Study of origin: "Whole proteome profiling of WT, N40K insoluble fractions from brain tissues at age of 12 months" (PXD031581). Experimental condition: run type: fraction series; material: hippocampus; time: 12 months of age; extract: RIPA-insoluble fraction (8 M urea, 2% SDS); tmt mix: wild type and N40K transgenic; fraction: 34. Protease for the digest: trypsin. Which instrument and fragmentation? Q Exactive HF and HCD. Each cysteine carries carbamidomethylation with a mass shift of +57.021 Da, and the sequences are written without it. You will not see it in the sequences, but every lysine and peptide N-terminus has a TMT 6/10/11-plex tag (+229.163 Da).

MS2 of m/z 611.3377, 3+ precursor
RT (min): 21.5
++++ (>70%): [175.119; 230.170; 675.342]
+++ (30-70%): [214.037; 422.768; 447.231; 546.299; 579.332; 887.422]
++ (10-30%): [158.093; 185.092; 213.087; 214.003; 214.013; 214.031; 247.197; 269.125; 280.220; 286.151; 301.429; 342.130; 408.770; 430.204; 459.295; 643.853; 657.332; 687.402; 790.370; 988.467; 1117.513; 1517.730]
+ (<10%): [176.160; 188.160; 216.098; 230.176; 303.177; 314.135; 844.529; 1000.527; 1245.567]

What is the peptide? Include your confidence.
KQETPDEVGSQR
Certainty: 0.99

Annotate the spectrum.
175.119 = y1+, 303.177 = y2+, 447.231 = y4+, 546.299 = y5+, 675.342 = y6+, 790.370 = y7+, 887.422 = y8+, 988.467 = y9+, 1117.513 = y10+, 1245.567 = y11+, 844.529 = b3+, 422.768 = b3++, 579.332 = b6++, 643.853 = b7++, 158.093 = y1-NH3+, 286.151 = y2-NH3+, 430.204 = y4-NH3+, 657.332 = y6-H2O+, 185.092 = internal PD-CO, 213.087 = internal PD, 216.098 = internal SQ, 314.135 = internal TPD, 342.130 = internal PDE, 230.170 = tag ion

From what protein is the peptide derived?
Protein kinase C epsilon type (Prkce, P16054), residues 225 to 236.